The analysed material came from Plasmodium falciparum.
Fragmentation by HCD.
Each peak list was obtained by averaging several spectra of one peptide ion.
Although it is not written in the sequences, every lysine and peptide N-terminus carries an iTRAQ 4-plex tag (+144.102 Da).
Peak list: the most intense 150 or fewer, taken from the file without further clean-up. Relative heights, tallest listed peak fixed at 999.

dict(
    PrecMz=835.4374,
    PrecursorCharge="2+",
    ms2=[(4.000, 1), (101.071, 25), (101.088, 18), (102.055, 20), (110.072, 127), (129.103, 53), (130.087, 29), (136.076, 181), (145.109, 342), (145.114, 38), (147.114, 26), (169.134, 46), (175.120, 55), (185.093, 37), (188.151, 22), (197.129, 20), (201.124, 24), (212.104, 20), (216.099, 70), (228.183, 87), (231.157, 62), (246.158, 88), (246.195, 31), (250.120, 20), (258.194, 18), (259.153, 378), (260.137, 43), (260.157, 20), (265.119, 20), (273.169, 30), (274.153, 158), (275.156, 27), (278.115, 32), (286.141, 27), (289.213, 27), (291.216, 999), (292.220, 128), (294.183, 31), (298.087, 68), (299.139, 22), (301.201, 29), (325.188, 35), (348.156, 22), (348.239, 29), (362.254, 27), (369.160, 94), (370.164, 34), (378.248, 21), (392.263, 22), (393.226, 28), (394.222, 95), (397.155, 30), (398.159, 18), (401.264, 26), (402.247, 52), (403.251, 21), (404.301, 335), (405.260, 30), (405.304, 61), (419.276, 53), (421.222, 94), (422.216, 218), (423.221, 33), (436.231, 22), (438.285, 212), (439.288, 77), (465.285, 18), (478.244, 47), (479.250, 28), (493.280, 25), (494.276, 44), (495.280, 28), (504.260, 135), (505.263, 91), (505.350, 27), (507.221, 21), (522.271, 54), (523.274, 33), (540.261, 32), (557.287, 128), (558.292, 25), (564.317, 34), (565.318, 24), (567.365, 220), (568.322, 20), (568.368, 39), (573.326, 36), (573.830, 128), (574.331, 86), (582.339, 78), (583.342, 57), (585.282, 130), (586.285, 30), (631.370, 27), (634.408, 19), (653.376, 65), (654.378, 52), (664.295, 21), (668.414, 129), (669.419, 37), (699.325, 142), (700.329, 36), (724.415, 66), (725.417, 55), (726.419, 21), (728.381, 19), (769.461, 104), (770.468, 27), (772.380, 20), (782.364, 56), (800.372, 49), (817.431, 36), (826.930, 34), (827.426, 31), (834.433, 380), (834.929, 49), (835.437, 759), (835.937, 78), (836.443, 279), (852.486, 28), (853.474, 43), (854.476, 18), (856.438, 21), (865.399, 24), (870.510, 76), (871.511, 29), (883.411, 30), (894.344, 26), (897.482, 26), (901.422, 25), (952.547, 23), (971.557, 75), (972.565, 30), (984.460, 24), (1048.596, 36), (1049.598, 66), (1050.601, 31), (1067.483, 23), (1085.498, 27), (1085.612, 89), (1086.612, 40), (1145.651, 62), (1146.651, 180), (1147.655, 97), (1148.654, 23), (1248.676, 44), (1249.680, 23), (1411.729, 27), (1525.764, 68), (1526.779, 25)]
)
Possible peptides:
* NYYNTTTTYLK - very high, 99%
Modified residues: only the fixed ones
Molecular formula: C71[13C]6H116N16[15N]2O23
Share of listed intensity explained: 51%
Order not shown by the fragments: none
Assigned peaks: immonium Y at 136.076, whole tag at 145.109, internal NT at 216.099, a1 at 231.157, internal YN-CO at 250.120, b1 at 259.153, b1 M+1 at 260.157, internal TY at 265.119, internal YN at 278.115, y1 at 291.216, y1 M+1 at 292.220, a2 at 394.222, y2 at 404.301, y2 M+1 at 405.304, b2 at 422.216, b2 M+1 at 423.221, internal TTYL at 479.250, a3 at 557.287, a3 M+1 at 558.292, y3 at 567.365, y3 M+1 at 568.368, b3 at 585.282, b3 M+1 at 586.285, y4 at 668.414, y4 M+1 at 669.419, b4 at 699.325, b4 M+1 at 700.329, y5 at 769.461, y5 M+1 at 770.468, a5 at 772.380, b5-H2O at 782.364, b5 at 800.372, precursor-NH3^2 at 826.930, precursor-NH3^2 M+1 at 827.426, precursor^2 at 835.437, precursor^2 M+1 at 835.937, y6 at 870.510, y6 M+1 at 871.511, b6-H2O at 883.411, b6 at 901.422, y7 at 971.557, y7 M+1 at 972.565, b7-H2O at 984.460, b8-H2O at 1085.498, y9 at 1248.676, y9 M+1 at 1249.680, y10 at 1411.729